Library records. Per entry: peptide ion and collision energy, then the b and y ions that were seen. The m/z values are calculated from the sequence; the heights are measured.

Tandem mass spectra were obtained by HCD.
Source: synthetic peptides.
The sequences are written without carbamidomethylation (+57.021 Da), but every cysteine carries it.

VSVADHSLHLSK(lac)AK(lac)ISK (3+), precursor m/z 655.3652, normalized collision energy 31
147.113 (10000) = y1;
187.108 (2512) = b2;
234.145 (1296) = y2;
274.176 (1110) = y4(2+);
286.176 (479) = b3;
347.229 (723) = y3;
473.741 (506) = b9(2+);
547.345 (867) = y4;
573.799 (524) = b11(2+);
578.340 (942) = y9(2+);
618.382 (856) = y5;
634.882 (188) = y10(2+);
673.857 (233) = b12(2+);
678.398 (551) = y11(2+);
696.331 (233) = b7;
746.928 (2030) = y12(2+);
804.441 (1186) = y13(2+);
809.415 (232) = b8;
818.498 (457) = y6;
839.960 (2524) = y14(2+);
889.494 (1757) = y15(2+);
905.530 (977) = y7;
933.010 (2759) = y16(2+);
946.474 (64) = b9;
1018.614 (1169) = y8;
1059.558 (131) = b10;
1146.590 (397) = b11;
1155.673 (623) = y9;
1268.757 (607) = y10;
1355.789 (92) = y11;
1417.743 (39) = b13

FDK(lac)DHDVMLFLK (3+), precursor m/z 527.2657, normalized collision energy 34
147.113 (10000) = y1;
260.197 (8540) = y2;
263.103 (2209) = b2;
358.156 (1530) = b5(2+);
407.265 (5679) = y3;
415.669 (2793) = b6(2+);
501.776 (1860) = y8(2+);
520.349 (3474) = y4;
559.289 (1273) = y9(2+);
651.390 (2142) = y5;
659.347 (3301) = y10(2+);
716.861 (8232) = y11(2+);
750.458 (1671) = y6;
830.332 (2393) = b6;
865.485 (2347) = y7;
929.400 (1619) = b7;
1002.544 (1333) = y8;
1060.440 (4507) = b8;
1117.571 (1844) = y9;
1173.525 (6035) = b9

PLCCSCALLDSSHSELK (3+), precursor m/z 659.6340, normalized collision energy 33
147.113 (2429) = y1;
211.144 (2177) = b2;
260.197 (2549) = y2;
307.169 (542) = y5(2+);
350.685 (214) = y6(2+);
371.175 (2305) = b3;
389.239 (249) = y3;
394.201 (809) = y7(2+);
451.714 (992) = y8(2+);
476.271 (2434) = y4;
508.256 (1196) = y9(2+);
531.205 (1562) = b4;
564.798 (324) = y10(2+);
613.330 (1892) = y5;
618.237 (1226) = b5;
680.332 (182) = y12(2+);
700.362 (1904) = y6;
723.848 (247) = y13(2+);
778.268 (2216) = b6;
787.394 (4280) = y7;
803.864 (299) = y14(2+);
849.305 (6138) = b7;
859.353 (203) = b15(2+);
883.879 (552) = y15(2+);
902.421 (10000) = y8;
940.421 (295) = y16(2+);
962.389 (2020) = b8;
1015.505 (7910) = y9;
1075.473 (206) = b9;
1128.589 (2330) = y10;
1190.500 (233) = b10;
1199.627 (1328) = y11;
1359.657 (545) = y12;
1446.689 (895) = y13;
1606.720 (165) = y14